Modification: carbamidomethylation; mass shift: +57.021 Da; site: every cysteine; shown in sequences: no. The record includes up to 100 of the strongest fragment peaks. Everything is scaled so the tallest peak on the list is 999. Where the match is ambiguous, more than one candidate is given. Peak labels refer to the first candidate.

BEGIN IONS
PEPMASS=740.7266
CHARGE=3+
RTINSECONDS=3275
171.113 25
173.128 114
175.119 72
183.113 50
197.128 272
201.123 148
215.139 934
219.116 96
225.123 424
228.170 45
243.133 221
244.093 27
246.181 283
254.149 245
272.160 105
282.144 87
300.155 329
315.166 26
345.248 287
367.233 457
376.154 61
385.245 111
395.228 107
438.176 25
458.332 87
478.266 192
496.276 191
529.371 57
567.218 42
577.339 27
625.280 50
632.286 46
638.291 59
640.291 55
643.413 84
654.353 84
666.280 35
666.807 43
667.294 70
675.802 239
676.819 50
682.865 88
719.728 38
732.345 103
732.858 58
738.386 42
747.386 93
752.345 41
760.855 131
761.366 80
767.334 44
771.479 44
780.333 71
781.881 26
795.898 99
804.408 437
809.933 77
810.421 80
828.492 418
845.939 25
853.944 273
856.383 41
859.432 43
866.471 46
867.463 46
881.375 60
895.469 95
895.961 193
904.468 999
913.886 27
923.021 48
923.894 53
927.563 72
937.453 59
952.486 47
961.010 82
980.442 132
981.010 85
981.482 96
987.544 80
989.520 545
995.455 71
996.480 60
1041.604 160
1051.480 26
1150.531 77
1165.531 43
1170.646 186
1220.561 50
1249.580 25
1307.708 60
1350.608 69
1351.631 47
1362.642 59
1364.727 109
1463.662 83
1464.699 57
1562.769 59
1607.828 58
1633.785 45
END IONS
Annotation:
int. LG: 171.113
y3^2: 173.128
int. TV-H2O: 183.113
int. TV: 201.123
a2: 215.139
b2-H2O: 225.123
y2-H2O: 228.170
b2: 243.133
int. NE: 244.093
y2: 246.181
a3: 272.160
b3-H2O: 282.144
b3: 300.155
int. TVN: 315.166
y3: 345.248
int. LGIT: 385.245
b4-H2O: 395.228
int. NEGH: 438.176
y4: 458.332
b5-H2O: 496.276
y5: 529.371
y6: 643.413
y12^2: 654.353
y13^2: 682.865
y14-H2O^2: 738.386
y14^2: 747.386
y7: 771.479
y15-NH3^2: 795.898
y15^2: 804.408
y8: 828.492
y16^2: 853.944
y17-NH3^2: 895.961
y17^2: 904.468
y9: 927.563
y18^2: 961.010
y19-NH3^2: 981.010
y19^2: 989.520
y10: 1041.604
y11: 1170.646
y12: 1307.708
y13: 1364.727
y15: 1607.828
Ranked matches:
1. ELGITVNEGHENVGQNAIVVK (prob. 0.99)
Chemical formula: C95H158N28O33; Theoretical neutral mass: 2219.1546 Da; Explained intensity: 64%; Cleavages seen: 18 of 20; Precursor neutral mass: 2219.158 Da; Order taken from the database: E1-L2, V20-K21

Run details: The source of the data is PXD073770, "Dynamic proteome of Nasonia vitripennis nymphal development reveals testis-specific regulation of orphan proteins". Sample species: Nasonia vitripennis. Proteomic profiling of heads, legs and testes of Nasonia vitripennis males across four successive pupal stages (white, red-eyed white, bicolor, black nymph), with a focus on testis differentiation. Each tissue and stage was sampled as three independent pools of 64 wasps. Proteins were cut into peptides with trypsin. Note that the instrument was Q Exactive HF.